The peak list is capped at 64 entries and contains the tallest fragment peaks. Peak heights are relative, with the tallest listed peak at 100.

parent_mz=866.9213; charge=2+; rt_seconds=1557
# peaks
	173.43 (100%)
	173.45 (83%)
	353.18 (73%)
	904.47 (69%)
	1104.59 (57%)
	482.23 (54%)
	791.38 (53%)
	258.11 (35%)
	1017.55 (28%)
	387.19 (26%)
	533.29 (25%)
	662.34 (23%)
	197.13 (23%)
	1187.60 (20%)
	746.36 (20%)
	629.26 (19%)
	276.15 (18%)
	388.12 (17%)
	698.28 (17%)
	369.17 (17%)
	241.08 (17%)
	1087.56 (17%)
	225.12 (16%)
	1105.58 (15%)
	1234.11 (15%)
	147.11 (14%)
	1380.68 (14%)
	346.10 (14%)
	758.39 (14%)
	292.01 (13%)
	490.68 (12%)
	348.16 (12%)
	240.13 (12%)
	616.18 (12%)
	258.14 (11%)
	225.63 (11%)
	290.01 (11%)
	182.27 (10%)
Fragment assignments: {"b3": 353.18, "y7": 904.47, "y9": 1104.59, "b4": 482.23, "y6": 791.38, "int. QE": 258.11, "y8": 1017.55, "y3-H2O": 387.19, "y4": 533.29, "y5": 662.34, "a2": 197.13, "y12-NH3++": 746.36, "b5": 629.26, "y2": 276.15, "b6-H2O": 698.28, "y9-NH3": 1087.56, "b2": 225.12, "y1": 147.11, "y11": 1380.68, "int. M(+15.99)SI": 348.16, "y2-H2O": 258.14}
Proposed sequence: (-17.03)-QIQEM(+15.99)SIIEEKEEK
Chance of being right: 99%
Molecular formula: C73H121N17O29S
Mass error: +2.5 ppm
Protein: ABC-type transport system, ATP-binding protein (CD630_01700, Q18CQ9)
Position in protein: 540-553
Precursor neutral mass: 1731.828 Da

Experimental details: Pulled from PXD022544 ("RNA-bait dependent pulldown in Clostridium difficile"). Organism(s): Clostridioides difficile 630. Experimental condition: strain: 630; material: cell lysate; extract: RNA-bait pull-down eluate (streptavidin beads). For digestion, trypsin was used. Data were collected with HCD fragmentation on Orbitrap Fusion.